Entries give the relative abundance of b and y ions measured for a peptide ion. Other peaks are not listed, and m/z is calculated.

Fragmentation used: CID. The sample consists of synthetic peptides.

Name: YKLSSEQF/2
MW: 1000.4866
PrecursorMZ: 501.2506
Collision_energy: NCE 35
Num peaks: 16
166.086 38 y(1)
292.166 74 b(2)
294.145 25 y(2)
354.682 2 b(6)²⁺
405.250 28 b(3)
418.711 38 b(7)²⁺
419.719 13 y(7)²⁺
423.187 8 y(3)
492.282 90 b(4)
510.219 11 y(4)
579.314 12 b(5)
597.251 12 y(5)
708.356 32 b(6)
710.336 99 y(6)
836.415 100 b(7)
838.430 6 y(7)

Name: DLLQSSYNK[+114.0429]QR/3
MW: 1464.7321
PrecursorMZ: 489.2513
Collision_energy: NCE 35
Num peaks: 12
229.118 13 b(2)
303.178 1 y(2)
330.183 2 y(4)²⁺
342.202 4 b(3)
411.714 4 y(5)²⁺
455.230 3 y(6)²⁺
470.261 3 b(4)
498.746 7 y(7)²⁺
545.315 1 y(3)
562.776 18 y(8)²⁺
619.318 100 y(9)²⁺
659.358 1 y(4)

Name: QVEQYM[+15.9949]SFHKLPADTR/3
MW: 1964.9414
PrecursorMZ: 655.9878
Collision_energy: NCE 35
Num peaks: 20
276.167 100 y(2)
357.177 3 b(3)
400.735 5 y(7)²⁺
469.264 5 y(8)²⁺
485.235 3 b(4)
542.799 5 y(9)²⁺
559.283 43 y(5)
583.750 5 b(9)²⁺
586.315 5 y(10)²⁺
647.798 27 b(10)²⁺
648.299 5 b(5)
672.367 11 y(6)
704.340 8 b(11)²⁺
741.364 24 y(12)²⁺
800.462 5 y(7)
805.393 27 y(13)²⁺
845.898 89 b(14)²⁺
869.914 62 y(14)²⁺
882.366 3 b(7)
919.449 3 y(15)²⁺

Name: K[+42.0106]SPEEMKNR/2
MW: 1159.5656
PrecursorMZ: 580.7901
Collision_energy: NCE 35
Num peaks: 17
175.119 2 y(1)
258.145 19 b(2)
289.162 7 y(2)
403.695 1 y(6)²⁺
417.257 7 y(3)
452.221 90 y(7)²⁺
484.240 3 b(4)
495.737 16 y(8)²⁺
548.297 21 y(4)
613.283 5 b(5)
677.340 12 y(5)
744.323 4 b(6)
806.383 6 y(6)
872.418 2 b(7)
903.435 100 y(7)
986.461 2 b(8)
990.467 6 y(8)

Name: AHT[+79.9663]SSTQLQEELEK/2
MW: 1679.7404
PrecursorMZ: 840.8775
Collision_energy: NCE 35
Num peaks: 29
276.155 13 y(2)
389.239 37 y(3)
390.117 23 b(3)
397.147 4 b(7)²⁺
444.737 6 y(7)²⁺
477.149 21 b(4)
518.282 23 y(4)
564.181 12 b(5)
582.240 4 b(10)²⁺
602.806 11 y(10)²⁺
647.325 77 y(5)
665.229 12 b(6)
736.829 6 y(12)²⁺
767.825 19 b(13)²⁺
775.383 100 y(6)
793.288 78 b(7)
805.359 78 y(13)²⁺
888.467 58 y(7)
906.372 32 b(8)
1016.526 19 y(8)
1034.430 26 b(9)
1117.573 54 y(9)
1163.473 16 b(10)
1204.606 61 y(10)
1291.638 94 y(11)
1292.516 91 b(11)
1405.599 12 b(12)
1472.652 36 y(12)
1534.642 23 b(13)

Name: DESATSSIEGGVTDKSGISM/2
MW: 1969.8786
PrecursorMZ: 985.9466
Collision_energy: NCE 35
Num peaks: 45
332.109 3 b(3)
350.174 2 y(3)
403.146 2 b(4)
407.196 2 y(4)
494.228 3 y(5)
497.747 5 y(10)²⁺
504.194 7 b(5)
526.258 2 y(11)²⁺
590.779 3 y(12)²⁺
591.226 7 b(6)
622.323 14 y(6)
647.321 3 y(13)²⁺
678.258 5 b(7)
690.837 5 y(14)²⁺
734.353 5 y(15)²⁺
737.350 27 y(7)
739.336 6 b(15)²⁺
782.852 3 b(16)²⁺
784.877 14 y(16)²⁺
791.342 7 b(8)
811.363 35 b(17)²⁺
820.396 31 y(17)²⁺
838.398 63 y(8)
863.912 16 y(18)²⁺
867.905 100 b(18)²⁺
911.421 79 b(19)²⁺
920.384 29 b(9)
928.433 51 y(19)²⁺
937.466 9 y(9)
977.406 13 b(10)
994.487 5 y(10)
1034.427 7 b(11)
1051.509 50 y(11)
1133.496 27 b(12)
1180.551 43 y(12)
1234.543 13 b(13)
1293.635 10 y(13)
1349.570 8 b(14)
1380.667 20 y(14)
1467.700 13 y(15)
1477.665 13 b(15)
1564.697 13 b(16)
1568.747 7 y(16)
1621.719 17 b(17)
1734.803 21 b(18)

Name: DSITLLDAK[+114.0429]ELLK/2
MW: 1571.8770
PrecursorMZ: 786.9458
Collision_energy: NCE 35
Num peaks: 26
260.197 6 y(2)
316.150 3 b(3)
373.281 7 y(3)
417.198 11 b(4)
465.766 3 y(7)²⁺
502.324 22 y(4)
522.308 5 y(8)²⁺
530.282 10 b(5)
578.850 5 y(9)²⁺
600.809 1 b(10)²⁺
629.374 18 y(10)²⁺
643.366 13 b(6)
685.916 7 y(11)²⁺
729.432 19 y(12)²⁺
744.461 26 y(5)
758.393 11 b(7)
815.499 35 y(6)
829.430 6 b(8)
930.525 100 y(7)
1043.609 84 y(8)
1071.568 8 b(9)
1156.694 24 y(9)
1200.611 4 b(10)
1257.741 19 y(10)
1313.695 10 b(11)
1426.779 16 b(12)

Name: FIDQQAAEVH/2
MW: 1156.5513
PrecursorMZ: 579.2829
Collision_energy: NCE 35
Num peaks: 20
255.145 6 y(2)
261.160 23 b(2)
327.664 8 y(6)²⁺
376.187 11 b(3)
384.188 17 y(3)
391.693 2 y(7)²⁺
449.207 14 y(8)²⁺
455.225 29 y(4)
504.245 14 b(4)
505.749 34 y(9)²⁺
526.262 35 y(5)
632.304 15 b(5)
654.321 19 y(6)
703.341 13 b(6)
774.378 12 b(7)
782.379 13 y(7)
897.406 100 y(8)
903.421 6 b(8)
1002.489 8 b(9)
1010.490 9 y(9)

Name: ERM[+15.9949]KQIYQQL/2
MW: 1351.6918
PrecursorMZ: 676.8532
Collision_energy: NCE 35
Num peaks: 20
260.160 32 y(2)
286.151 8 b(2)
388.219 13 y(3)
401.716 3 b(6)²⁺
433.186 11 b(3)
483.247 5 b(7)²⁺
534.281 13 y(8)²⁺
547.277 21 b(8)²⁺
551.282 26 y(4)
561.281 42 b(4)
611.306 61 b(9)²⁺
612.332 100 y(9)²⁺
664.366 11 y(5)
689.340 21 b(5)
792.425 11 y(6)
802.424 89 b(6)
920.520 3 y(7)
965.487 63 b(7)
1067.555 5 y(8)
1093.546 63 b(8)

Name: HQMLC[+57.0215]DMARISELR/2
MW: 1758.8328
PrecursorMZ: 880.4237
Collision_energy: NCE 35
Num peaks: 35
266.125 5 b(2)
288.203 39 y(2)
397.165 8 b(3)
417.246 6 y(3)
458.677 2 b(7)²⁺
488.274 7 y(8)²⁺
494.196 1 b(8)²⁺
504.278 10 y(4)
510.249 8 b(4)
545.787 5 y(9)²⁺
572.246 5 b(9)²⁺
617.362 35 y(5)
625.803 2 y(10)²⁺
628.788 5 b(10)²⁺
670.280 7 b(5)
672.305 7 b(11)²⁺
682.345 7 y(11)²⁺
736.826 8 b(12)²⁺
747.865 15 y(12)²⁺
773.463 7 y(6)
785.307 82 b(6)
793.368 9 b(13)²⁺
811.894 9 y(13)²⁺
844.500 15 y(7)
916.347 8 b(7)
975.540 100 y(8)
987.385 6 b(8)
1090.567 8 y(9)
1143.486 9 b(9)
1256.570 5 b(10)
1343.602 3 b(11)
1363.682 3 y(11)
1472.644 81 b(12)
1494.723 3 y(12)
1585.728 31 b(13)

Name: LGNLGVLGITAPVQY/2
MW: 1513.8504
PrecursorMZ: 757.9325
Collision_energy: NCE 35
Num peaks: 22
285.156 3 b(3)
310.140 9 y(2)
398.240 3 b(4)
409.208 14 y(3)
455.261 7 b(5)
506.261 65 y(4)
554.330 10 b(6)
577.298 45 y(5)
667.414 100 b(7)
678.346 49 y(6)
724.435 9 b(8)
791.430 6 y(7)
837.519 43 b(9)
848.451 22 y(8)
938.567 39 b(10)
961.535 21 y(9)
1009.604 60 b(11)
1060.604 1 y(10)
1106.657 23 b(12)
1117.625 3 y(11)
1205.725 17 b(13)
1333.784 8 b(14)

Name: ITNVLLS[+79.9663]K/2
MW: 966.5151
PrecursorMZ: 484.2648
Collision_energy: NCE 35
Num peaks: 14
147.113 2 y(1)
215.139 58 b(2)
314.111 23 y(2)
329.182 30 b(3)
377.199 3 y(6)²⁺
427.195 18 y(3)
428.250 47 b(4)
540.279 54 y(4)
541.334 40 b(5)
639.348 21 y(5)
654.419 17 b(6)
753.391 100 y(6)
821.417 1 b(7)
854.438 27 y(7)

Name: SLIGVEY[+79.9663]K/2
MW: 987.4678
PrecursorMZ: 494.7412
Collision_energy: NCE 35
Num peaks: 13
201.123 36 b(2)
314.207 23 b(3)
371.229 7 b(4)
390.142 7 y(2)
394.683 65 y(6)²⁺
451.225 4 y(7)²⁺
470.297 17 b(5)
519.185 27 y(3)
599.340 5 b(6)
618.253 14 y(4)
675.275 100 y(5)
788.359 66 y(6)
842.370 2 b(7)

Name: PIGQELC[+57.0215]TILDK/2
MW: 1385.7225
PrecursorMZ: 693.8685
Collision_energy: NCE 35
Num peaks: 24
211.144 7 b(2)
262.140 10 y(2)
268.166 5 b(3)
375.224 18 y(3)
396.224 10 b(4)
488.308 7 y(4)
496.260 2 y(8)²⁺
525.267 12 b(5)
560.289 3 y(9)²⁺
588.800 2 y(10)²⁺
589.356 18 y(5)
638.351 12 b(6)
645.342 19 y(11)²⁺
749.386 27 y(6)
798.381 4 b(7)
862.470 33 y(7)
899.429 4 b(8)
991.513 32 y(8)
1012.513 8 b(9)
1119.571 9 y(9)
1125.597 8 b(10)
1176.593 100 y(10)
1240.624 11 b(11)
1289.677 6 y(11)